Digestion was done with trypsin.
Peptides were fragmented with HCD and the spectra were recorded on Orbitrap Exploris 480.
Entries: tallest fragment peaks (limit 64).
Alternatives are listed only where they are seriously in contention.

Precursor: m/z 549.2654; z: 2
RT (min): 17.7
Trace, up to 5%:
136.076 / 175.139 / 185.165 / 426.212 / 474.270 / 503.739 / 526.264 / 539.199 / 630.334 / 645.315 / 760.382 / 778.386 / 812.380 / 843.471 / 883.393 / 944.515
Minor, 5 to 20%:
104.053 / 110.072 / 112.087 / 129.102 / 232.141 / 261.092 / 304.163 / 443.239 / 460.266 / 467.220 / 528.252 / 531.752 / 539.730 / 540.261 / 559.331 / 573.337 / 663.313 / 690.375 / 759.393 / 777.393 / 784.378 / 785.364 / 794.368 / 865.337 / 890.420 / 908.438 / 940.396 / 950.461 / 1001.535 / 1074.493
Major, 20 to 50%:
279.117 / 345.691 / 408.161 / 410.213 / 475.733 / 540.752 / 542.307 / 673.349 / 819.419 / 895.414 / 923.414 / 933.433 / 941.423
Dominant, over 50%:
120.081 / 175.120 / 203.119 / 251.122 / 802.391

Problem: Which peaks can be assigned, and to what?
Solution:
| m/z | ion |
|---|---|
| 104.053 | M immonium |
| 112.087 | R-NH3 immonium |
| 120.081 | F immonium |
| 175.120 | y1 |
| 251.122 | a2 |
| 261.092 | int ME |
| 279.117 | b2 |
| 304.163 | y2 |
| 345.691 | y5^2 |
| 408.161 | b3 |
| 410.213 | y6^2 |
| 443.239 | y3-NH3 |
| 460.266 | y3 |
| 467.220 | y7-NH3^2 |
| 475.733 | y7^2 |
| 539.199 | b4 |
| 540.261 | p-H2O^2 |
| 540.752 | p-NH3^2 |
| 542.307 | y4-NH3 |
| 559.331 | y4 |
| 673.349 | y5-NH3 |
| 690.375 | y5 |
| 794.368 | b6 |
| 802.391 | y6-NH3 |
| 819.419 | y6 |
| 895.414 | a7 |
| 923.414 | b7 |
| 933.433 | y7-NH3 |
| 950.461 | y7 |

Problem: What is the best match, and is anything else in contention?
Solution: FMEMVRER [confident]

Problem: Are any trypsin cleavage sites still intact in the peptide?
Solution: 1, on the C-terminal side of R6.